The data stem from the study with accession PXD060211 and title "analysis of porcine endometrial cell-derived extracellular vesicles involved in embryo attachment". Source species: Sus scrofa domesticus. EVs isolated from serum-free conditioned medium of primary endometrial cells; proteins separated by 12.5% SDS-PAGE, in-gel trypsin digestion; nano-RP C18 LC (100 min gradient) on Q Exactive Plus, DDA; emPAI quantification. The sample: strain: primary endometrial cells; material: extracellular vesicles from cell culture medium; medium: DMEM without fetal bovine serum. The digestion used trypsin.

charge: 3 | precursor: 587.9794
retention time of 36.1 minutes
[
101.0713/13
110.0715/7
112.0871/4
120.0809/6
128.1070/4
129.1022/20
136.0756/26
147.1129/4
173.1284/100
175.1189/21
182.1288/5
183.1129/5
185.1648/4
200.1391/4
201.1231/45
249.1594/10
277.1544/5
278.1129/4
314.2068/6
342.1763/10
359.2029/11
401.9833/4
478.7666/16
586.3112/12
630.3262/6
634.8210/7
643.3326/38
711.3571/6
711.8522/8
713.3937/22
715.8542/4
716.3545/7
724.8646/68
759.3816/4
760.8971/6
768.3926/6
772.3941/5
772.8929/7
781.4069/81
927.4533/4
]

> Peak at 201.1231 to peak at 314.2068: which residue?
Here the gap is 113.0837, a match for leucine or isoleucine (L/I) with its residue mass of 113.0841.

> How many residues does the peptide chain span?
It has 16 residues.

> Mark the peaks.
{"y1": 175.1189, "y3": 359.2029, "y7": 713.3937, "y9++": 478.7666, "y11++": 586.3112, "y12++": 643.3326, "y13++": 724.8646, "y14++": 781.4069, "b2": 201.1231, "b3": 314.2068, "y3-NH3": 342.1763, "y12-NH3++": 634.8210, "y13-H2O++": 715.8542, "y13-NH3++": 716.3545, "y14-H2O++": 772.3941, "y14-NH3++": 772.8929, "b2-H2O": 183.1129, "a2": 173.1284, "int IY-CO": 249.1594, "int IY": 277.1544, "int YN": 278.1129, "imm(R-NH3)": 112.0871, "imm(Y)": 136.0756}

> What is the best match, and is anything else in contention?
* TVIYNTNSRPTGVPSR (0.99)

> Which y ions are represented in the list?
y1, y3, y7, y9, y11, y12, y13 and y14.